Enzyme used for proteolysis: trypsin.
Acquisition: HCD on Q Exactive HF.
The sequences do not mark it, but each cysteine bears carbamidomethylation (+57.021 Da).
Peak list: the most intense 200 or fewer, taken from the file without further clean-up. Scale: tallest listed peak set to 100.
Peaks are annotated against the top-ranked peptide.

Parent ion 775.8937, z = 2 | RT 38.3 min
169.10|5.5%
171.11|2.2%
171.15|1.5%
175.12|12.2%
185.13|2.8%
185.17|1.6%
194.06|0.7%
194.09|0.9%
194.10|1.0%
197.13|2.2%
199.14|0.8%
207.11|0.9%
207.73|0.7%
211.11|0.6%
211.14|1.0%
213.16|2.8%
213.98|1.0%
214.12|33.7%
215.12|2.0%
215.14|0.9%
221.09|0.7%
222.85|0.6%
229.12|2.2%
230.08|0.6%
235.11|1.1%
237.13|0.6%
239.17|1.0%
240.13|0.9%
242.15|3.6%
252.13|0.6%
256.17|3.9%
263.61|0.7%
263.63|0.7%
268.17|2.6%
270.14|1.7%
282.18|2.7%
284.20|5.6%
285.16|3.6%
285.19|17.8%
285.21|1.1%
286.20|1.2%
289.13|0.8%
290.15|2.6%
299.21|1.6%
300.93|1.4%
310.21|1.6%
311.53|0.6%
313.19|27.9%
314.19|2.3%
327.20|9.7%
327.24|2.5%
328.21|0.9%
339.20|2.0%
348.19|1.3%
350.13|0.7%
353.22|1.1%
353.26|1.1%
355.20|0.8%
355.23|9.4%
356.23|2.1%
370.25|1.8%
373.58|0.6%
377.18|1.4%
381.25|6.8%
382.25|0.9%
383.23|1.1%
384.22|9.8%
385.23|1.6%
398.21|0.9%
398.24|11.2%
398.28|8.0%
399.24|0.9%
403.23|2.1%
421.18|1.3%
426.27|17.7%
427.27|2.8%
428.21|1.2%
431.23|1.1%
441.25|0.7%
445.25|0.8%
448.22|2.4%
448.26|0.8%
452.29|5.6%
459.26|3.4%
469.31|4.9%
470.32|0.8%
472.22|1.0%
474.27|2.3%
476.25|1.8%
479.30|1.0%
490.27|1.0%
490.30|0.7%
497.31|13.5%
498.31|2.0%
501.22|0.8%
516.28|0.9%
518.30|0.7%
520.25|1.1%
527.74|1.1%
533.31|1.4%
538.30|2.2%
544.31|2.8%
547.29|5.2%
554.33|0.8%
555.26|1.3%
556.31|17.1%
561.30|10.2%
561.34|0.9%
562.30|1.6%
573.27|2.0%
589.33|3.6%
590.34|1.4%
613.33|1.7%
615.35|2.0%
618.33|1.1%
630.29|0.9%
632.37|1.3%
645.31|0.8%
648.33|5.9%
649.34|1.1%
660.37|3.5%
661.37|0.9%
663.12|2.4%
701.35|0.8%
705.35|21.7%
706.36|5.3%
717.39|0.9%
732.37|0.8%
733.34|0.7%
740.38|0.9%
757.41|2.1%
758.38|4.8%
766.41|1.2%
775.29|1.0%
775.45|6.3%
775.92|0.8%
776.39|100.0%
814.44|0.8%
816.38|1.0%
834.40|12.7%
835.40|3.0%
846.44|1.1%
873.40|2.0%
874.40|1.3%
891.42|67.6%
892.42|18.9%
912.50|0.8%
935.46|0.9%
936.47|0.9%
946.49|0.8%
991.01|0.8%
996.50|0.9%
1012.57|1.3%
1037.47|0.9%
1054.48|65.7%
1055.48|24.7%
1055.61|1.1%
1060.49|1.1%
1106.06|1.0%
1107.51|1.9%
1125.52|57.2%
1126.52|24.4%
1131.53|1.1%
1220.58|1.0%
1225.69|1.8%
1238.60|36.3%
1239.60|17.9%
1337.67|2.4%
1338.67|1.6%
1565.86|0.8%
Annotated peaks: 171.11 internal AV, 175.12 y1, 185.13 internal LA, 185.17 internal VL-28, 207.11 internal AY-28, 213.16 internal VL, 214.12 b3, 215.12 b3+i, 221.09 internal YG, 229.12 internal LD, 235.11 internal AY, 242.15 internal AAV, 284.20 internal AVL, 285.19 a4, 286.20 a4+i, 290.15 y2, 313.19 b4, 314.19 b4+i, 348.19 internal LAY, 350.13 internal YGE, 355.23 internal AAVL, 398.28 a5, 403.23 y3, 426.27 b5, 427.27 b5+i, 469.31 a6, 470.32 a6+i, 474.27 y4, 479.30 b6-18, 497.31 b6, 498.31 b6+i, 527.74 y10^2, 561.30 y5, 562.30 y5+i, 632.37 a7, 648.33 y6, 649.34 y6+i, 660.37 b7, 661.37 b7+i, 705.35 y7, 706.36 y7+i, 717.39 b8, 740.38 y15^2, 816.38 y8-18, 834.40 y8, 835.40 y8+i, 846.44 b9, 873.40 y9-18, 874.40 y9-17, 891.42 y9, 892.42 y9+i, 1054.48 y10, 1055.48 y10+i, 1107.51 y11-18, 1125.52 y11, 1126.52 y11+i, 1220.58 y12-18, 1238.60 y12, 1239.60 y12+i, 1337.67 y13, 1338.67 y13+i
Match: AAAVLAYGEGSSALDR
Estimated confidence: 0.99
Molecular formula: C66H107N19O24
Theoretical neutral mass: 1549.7736 Da
Precursor error: -0.5 ppm
Matched intensity: 66%
Neutral mass: 1549.773 Da
Order not shown by the fragments: none